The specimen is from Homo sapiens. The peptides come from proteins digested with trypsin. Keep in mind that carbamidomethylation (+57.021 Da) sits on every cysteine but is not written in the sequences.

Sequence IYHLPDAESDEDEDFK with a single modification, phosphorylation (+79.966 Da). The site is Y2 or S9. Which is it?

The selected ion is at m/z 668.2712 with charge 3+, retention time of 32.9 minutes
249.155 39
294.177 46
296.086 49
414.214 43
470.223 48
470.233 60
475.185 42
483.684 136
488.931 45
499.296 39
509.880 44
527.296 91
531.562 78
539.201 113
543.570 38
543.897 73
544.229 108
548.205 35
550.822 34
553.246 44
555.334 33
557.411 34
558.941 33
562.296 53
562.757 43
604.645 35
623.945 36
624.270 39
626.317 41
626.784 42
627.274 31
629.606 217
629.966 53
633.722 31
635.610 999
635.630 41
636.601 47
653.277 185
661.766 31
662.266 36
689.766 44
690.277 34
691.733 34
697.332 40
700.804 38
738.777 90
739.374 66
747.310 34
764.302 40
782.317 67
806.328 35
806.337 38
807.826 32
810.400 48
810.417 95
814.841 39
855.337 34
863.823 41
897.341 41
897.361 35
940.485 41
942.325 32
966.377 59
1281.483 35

Take b4 at 527.296, b6 at 739.374 and b7 at 810.417: this evidence fits S9 and not Y2. The site of modification is S9; the peptide is IYHLPDAES(+79.97)DEDEDFK.

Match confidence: 99%
Fragment matches:
249.155,a2
294.177,y2
414.214,b3
470.233,b8++
483.684,y8-H3PO4++
527.296,b4
548.205,y9-H3PO4++
626.784,b11-H3PO4++
635.610,prec-H3PO4+++
653.277,y5
662.266,prec-H2O+++
689.766,y12-H3PO4++
739.374,b6
764.302,y6-H2O
782.317,y6
806.328,b14-H3PO4++
810.417,b7
814.841,y14-H3PO4++
863.823,y14++
897.341,y7
966.377,y8-H3PO4
1281.483,y11-H3PO4